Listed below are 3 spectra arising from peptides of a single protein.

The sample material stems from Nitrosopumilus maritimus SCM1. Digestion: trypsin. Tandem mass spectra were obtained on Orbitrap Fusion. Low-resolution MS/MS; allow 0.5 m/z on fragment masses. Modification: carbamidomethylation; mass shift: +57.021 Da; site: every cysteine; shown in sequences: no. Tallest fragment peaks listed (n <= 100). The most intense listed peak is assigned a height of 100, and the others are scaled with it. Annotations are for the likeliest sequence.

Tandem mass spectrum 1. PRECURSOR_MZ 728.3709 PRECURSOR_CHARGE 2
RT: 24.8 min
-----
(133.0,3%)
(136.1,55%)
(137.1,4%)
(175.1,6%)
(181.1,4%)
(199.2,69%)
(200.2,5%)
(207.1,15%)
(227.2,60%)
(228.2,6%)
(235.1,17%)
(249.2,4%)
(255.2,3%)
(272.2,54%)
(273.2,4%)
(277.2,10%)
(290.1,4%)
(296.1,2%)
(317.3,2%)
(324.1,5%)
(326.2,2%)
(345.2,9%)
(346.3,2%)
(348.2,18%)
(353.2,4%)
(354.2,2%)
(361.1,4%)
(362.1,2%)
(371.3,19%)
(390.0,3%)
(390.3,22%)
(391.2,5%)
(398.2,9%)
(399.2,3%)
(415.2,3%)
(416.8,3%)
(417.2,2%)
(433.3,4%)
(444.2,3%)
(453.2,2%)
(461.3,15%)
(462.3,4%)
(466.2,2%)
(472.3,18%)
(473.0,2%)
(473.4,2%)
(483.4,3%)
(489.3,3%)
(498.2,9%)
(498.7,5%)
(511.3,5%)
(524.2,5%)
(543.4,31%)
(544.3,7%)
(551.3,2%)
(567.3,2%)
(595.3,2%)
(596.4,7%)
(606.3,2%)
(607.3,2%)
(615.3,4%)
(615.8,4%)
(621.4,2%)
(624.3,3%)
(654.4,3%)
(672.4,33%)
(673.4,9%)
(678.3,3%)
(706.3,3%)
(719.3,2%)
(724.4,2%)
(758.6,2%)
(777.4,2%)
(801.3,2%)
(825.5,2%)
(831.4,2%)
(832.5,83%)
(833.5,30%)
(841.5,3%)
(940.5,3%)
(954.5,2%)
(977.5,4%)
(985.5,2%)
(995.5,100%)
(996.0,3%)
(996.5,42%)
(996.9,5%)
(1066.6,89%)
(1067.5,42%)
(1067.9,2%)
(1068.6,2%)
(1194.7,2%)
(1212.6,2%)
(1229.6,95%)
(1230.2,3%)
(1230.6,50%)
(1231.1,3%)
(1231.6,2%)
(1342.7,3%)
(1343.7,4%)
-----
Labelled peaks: 175.1 [y1]; 272.2 [y2]; 371.3 [y3]; 472.3 [y4]; 543.4 [y5]; 672.4 [y6]; 832.5 [y7]; 416.8 [y7²⁺]; 995.5 [y8]; 498.2 [y8²⁺]; 1066.6 [y9]; 1229.6 [y10]; 615.3 [y10²⁺]; 1342.7 [y11]; 227.2 [b2]; 390.3 [b3]; 461.3 [b4]; 624.3 [b5]; 255.2 [y2-NH3]; 353.2 [y3-H2O]; 654.4 [y6-H2O]; 977.5 [y8-H2O]; 1212.6 [y10-NH3]; 199.2 [a2]; 433.3 [a4]; 596.4 [a5]; 136.1 [Imm-Y]; 391.2 [b3 M+1]; 462.3 [b4 M+1]; 544.3 [y5 M+1]; 673.4 [y6 M+1]; 833.5 [y7 M+1]; 1067.5 [y9 M+1]
Leading candidate: LLYAYCEATVPR (prob. 0.99)

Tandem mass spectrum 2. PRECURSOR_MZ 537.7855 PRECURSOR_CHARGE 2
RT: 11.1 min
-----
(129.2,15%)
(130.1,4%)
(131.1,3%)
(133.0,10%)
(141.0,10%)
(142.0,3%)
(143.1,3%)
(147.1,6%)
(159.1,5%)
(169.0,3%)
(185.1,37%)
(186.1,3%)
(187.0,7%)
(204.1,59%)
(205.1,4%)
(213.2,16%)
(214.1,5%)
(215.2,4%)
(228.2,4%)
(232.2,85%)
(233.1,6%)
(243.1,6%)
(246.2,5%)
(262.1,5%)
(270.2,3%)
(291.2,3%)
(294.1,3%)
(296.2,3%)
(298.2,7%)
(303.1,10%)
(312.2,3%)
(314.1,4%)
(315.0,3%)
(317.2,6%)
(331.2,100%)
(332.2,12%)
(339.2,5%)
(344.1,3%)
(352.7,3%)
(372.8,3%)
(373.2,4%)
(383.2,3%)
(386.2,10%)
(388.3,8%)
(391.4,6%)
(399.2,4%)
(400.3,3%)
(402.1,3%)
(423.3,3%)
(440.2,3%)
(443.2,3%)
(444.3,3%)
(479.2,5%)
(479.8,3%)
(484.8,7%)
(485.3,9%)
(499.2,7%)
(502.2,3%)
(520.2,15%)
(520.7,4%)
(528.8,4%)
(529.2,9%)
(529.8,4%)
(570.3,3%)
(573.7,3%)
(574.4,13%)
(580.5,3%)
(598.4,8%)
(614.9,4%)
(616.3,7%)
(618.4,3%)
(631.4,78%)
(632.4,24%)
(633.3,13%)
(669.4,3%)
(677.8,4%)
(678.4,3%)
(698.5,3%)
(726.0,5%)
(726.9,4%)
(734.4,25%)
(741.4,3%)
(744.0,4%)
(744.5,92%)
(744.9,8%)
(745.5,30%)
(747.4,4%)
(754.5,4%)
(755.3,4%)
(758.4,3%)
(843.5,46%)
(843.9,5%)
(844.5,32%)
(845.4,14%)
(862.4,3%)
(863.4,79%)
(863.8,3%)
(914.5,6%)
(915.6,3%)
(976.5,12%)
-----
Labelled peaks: 147.1 [y1]; 246.2 [y2]; 317.2 [y3]; 388.3 [y4]; 574.4 [y6]; 631.4 [y7]; 744.5 [y8]; 843.5 [y9]; 914.5 [y10]; 232.2 [b2]; 331.2 [b3]; 444.3 [b4]; 758.4 [b8]; 129.2 [y1-H2O]; 228.2 [y2-H2O]; 669.4 [b7-H2O]; 133.0 [a1]; 204.1 [a2]; 303.1 [a3]; 632.4 [y7 M+1]; 915.6 [y10 M+1]
Leading candidate: CAVLGGEAAVK (prob. 0.99)

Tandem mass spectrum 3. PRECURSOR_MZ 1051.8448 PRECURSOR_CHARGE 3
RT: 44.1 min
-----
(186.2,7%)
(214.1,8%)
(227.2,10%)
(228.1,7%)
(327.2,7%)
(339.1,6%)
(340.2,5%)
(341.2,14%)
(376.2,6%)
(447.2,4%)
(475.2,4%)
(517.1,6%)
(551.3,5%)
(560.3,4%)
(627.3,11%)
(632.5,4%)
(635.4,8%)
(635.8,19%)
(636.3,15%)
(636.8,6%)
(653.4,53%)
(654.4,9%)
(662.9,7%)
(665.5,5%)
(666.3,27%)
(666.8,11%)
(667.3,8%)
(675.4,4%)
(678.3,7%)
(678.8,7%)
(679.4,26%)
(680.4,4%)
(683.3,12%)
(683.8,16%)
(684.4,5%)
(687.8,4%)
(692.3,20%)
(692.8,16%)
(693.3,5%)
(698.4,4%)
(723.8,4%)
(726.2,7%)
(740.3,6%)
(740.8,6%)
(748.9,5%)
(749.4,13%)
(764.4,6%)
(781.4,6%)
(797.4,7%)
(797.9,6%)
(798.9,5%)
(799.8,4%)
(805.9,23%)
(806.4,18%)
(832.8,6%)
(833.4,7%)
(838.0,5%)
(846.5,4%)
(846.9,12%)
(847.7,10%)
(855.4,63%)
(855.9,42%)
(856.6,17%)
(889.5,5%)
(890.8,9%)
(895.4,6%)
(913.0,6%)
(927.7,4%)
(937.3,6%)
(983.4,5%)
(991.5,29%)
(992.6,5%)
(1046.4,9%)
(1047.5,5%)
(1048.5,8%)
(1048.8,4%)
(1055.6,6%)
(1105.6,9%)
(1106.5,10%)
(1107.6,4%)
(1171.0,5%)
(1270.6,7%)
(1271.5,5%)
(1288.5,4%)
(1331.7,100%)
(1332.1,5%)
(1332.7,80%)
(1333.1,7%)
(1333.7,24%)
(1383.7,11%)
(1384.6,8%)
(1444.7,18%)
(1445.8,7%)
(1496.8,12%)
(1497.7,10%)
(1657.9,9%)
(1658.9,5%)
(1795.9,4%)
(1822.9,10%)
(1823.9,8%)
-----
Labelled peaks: 653.4 [y5]; 327.2 [y5²⁺]; 781.4 [y6]; 991.5 [y8]; 1105.6 [y9]; 1331.7 [y11]; 666.3 [y11²⁺]; 1444.7 [y12]; 1657.9 [y14]; 447.2 [b4]; 1270.6 [b11]; 635.8 [b11²⁺]; 1383.7 [b12]; 692.3 [b12²⁺]; 1496.8 [b13]; 748.9 [b13²⁺]; 805.9 [b14²⁺]; 855.4 [b15²⁺]; 1822.9 [b16]; 376.2 [y3-NH3]; 635.4 [y5-H2O]; 764.4 [y6-NH3]; 846.5 [b15-H2O²⁺]; 654.4 [y5 M+1]; 992.6 [y8 M+1]; 1271.5 [b11 M+1]; 1384.6 [b12 M+1]; 1445.8 [y12 M+1]; 1497.7 [b13 M+1]; 1658.9 [y14 M+1]; 1823.9 [b16 M+1]
Leading candidate: TDDDPNRLDNNLINVIPENPLQPYDMK (prob. 0.99)

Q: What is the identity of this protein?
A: Carboxyl transferase (Nmar_0272, A9A340).

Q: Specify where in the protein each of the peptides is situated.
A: TDDDPNRLDNNLINVIPENPLQPYDMK (259-285), LLYAYCEATVPR (383-394), CAVLGGEAAVK (428-438).

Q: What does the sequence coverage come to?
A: 10% coverage, from 50 of 515 residues.